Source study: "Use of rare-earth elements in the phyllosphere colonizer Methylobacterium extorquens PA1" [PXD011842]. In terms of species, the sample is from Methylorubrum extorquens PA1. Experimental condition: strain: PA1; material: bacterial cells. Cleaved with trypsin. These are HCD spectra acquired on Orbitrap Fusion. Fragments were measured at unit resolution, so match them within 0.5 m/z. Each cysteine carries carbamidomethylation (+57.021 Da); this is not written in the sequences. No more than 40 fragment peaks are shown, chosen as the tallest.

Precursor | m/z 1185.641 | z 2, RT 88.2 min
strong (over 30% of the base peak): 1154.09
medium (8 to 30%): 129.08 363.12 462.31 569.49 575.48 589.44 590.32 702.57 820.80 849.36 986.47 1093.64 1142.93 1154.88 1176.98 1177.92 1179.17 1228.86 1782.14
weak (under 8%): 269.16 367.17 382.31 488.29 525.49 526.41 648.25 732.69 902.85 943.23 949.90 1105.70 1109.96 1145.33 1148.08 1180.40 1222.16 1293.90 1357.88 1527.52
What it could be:
#1 GQTISEDLGIKLENVALPM(ox)LGR (confidence 0.60)
Fragment annotation:
y5 589.44
y6 702.57
y11 1228.86
y15²⁺ 820.80
y18²⁺ 986.47
b11 1142.93
b17 1782.14
b3-H2O 269.16
b4-H2O 382.31
p-H2O²⁺ 1176.98
y5 isotope 590.32